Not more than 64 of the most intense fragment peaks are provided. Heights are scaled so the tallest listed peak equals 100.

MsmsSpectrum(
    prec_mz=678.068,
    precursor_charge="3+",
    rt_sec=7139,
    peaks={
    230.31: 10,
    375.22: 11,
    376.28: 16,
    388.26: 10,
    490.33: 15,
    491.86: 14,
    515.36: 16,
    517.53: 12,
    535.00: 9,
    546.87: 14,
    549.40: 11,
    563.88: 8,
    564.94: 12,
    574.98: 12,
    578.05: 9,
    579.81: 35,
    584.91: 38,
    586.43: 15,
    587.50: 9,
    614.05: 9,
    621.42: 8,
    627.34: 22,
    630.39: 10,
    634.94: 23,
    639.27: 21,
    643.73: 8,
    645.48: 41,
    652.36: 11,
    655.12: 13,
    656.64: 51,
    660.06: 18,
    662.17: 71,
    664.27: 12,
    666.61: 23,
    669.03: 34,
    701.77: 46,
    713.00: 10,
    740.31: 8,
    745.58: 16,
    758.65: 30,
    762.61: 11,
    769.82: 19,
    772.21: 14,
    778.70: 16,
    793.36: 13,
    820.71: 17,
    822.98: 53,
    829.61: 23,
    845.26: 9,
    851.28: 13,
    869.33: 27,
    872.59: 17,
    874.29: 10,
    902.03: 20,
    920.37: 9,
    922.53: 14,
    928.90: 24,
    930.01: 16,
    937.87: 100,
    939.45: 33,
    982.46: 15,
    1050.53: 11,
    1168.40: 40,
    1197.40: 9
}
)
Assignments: 388.26 (y3), 630.39 (y5), 874.29 (y7), 745.58 (y10++), 579.81 (b6++), 645.48 (b7++), 701.77 (b8++), 758.65 (b9++), 822.98 (b10++), 515.36 (a3 or b5++), 872.59 (b11++ or a4)
Potential peptides:
  (+229.16)-SIIK(+229.16)EEMLLEVNR | almost certain, 99%
Theoretical neutral mass: 2031.1804 Da
Intensity explained: 22%
Protein match: Choline kinase alpha (CHKA, P35790)
Position in protein: 399-411
Neutral mass: 2031.182 Da

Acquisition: Source species: Homo sapiens. Protease: trypsin. The peptide ions were fragmented by CID; the mass spectrometer was Orbitrap Fusion. Low-resolution MS/MS; allow 0.5 m/z on fragment masses.